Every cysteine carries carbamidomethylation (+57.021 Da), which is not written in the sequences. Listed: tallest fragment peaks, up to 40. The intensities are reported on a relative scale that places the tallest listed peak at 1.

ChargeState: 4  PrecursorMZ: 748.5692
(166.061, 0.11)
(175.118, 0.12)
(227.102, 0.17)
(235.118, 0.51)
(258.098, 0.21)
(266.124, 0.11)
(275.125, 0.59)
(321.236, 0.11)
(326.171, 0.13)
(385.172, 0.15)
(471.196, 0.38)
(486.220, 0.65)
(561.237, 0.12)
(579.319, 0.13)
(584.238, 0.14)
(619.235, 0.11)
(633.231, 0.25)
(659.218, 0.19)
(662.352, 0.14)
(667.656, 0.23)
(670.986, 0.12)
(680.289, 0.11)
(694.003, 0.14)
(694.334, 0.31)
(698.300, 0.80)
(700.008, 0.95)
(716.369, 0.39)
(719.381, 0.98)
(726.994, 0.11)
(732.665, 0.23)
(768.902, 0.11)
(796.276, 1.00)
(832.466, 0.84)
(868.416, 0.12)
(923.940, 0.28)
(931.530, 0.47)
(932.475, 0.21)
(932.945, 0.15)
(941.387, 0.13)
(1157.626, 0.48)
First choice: unassigned
Observed mass: 2990.248 Da

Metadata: The sample originates from Homo sapiens. The mass spectrometer was Orbitrap Fusion.